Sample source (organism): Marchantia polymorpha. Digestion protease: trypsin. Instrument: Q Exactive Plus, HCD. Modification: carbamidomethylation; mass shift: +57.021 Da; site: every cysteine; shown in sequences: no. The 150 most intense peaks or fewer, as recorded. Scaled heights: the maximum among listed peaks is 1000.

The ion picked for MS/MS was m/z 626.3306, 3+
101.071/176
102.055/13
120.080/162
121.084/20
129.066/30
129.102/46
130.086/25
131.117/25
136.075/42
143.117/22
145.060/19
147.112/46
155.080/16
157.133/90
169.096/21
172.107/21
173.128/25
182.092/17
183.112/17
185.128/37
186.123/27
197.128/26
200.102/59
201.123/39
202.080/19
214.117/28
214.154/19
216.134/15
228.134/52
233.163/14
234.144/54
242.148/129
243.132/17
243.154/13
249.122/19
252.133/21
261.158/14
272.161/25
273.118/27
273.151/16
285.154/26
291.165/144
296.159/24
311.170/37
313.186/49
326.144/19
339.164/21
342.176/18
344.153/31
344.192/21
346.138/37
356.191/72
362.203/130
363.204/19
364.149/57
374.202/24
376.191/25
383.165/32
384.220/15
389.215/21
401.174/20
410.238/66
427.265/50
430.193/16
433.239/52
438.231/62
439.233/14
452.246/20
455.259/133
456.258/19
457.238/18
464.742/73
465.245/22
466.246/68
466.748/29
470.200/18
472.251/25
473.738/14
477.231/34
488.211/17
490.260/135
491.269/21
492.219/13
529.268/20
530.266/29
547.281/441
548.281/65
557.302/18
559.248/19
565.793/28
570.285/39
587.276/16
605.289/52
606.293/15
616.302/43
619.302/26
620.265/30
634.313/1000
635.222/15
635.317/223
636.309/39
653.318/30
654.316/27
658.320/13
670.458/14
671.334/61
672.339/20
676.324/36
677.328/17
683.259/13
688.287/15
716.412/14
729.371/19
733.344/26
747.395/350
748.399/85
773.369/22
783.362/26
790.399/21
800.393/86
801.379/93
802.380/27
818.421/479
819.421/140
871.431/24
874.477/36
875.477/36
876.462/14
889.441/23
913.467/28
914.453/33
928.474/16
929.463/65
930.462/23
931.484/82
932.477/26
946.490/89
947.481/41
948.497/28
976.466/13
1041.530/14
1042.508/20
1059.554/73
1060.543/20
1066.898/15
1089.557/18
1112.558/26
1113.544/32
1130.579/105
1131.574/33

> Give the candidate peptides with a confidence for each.
AGLNVDTFLQAISGGAAGSK
Match confidence: confident, 99%
Alternative assignments: none in contention

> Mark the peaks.
ion	m/z
a2+	101.071
Imm-F	120.080
Imm-F 13C	121.084
b2+	129.066
y1-H2O+	129.102
y1-NH3+	130.086
SG internal	145.060
y1+	147.112
AI-CO internal	157.133
QA-CO internal	172.107
IS-CO internal	173.128
IS-H2O internal	183.112
AI internal	185.128
NV-CO internal	186.123
QA internal	200.102
IS internal	201.123
SGG internal	202.080
NV internal	214.117
a3+	214.154
y2-H2O+	216.134
LN internal	228.134
FL-CO internal	233.163
y2+	234.144
b3+	242.148
b3+ 13C	243.154
TF internal	249.122
FL internal	261.158
AIS internal	272.161
SGGA internal	273.118
y3-H2O+	273.151
GLN internal	285.154
y3+	291.165
LQA internal	313.186
b4-NH3+	339.164
y4-H2O+	344.192
DTF-H2O internal	346.138
b4+	356.191
y4+	362.203
y4+ 13C	363.204
DTF internal	364.149
y9++	374.202
GLNV internal	384.220
FLQ internal	389.215
a5+	427.265
NVDT internal	430.193
y5+	433.239
b5-NH3+	438.231
b5-NH3+ 13C	439.233
b5+	455.259
b5+ 13C	456.258
y11-H2O++	464.742
y11-H2O++ 13C	465.245
y6-H2O+	472.251
DTFL internal	477.231
y6+	490.260
y6+ 13C	491.269
y7-H2O+	529.268
y7+	547.281
y7+ 13C	548.281
b6+	570.285
y8-H2O+	616.302
y8+	634.313
y8+ 13C	635.317
b7-H2O+	653.318
b7+	671.334
b7+ 13C	672.339
y9+	747.395
y9+ 13C	748.399
b8-H2O+	800.393
b8-NH3+	801.379
b8-NH3+ 13C	802.380
b9-H2O+	913.467
b9-NH3+	914.453
y11-H2O+	928.474
y11-NH3+	929.463
y11-NH3+ 13C	930.462
b9+	931.484
y11+	946.490
b10-H2O+	1041.530
b10-NH3+	1042.508
b11-NH3+	1113.544
b11+	1130.579
b11+ 13C	1131.574

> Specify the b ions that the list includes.
b2, b3, b4, b5, b6, b7, b9 and b11.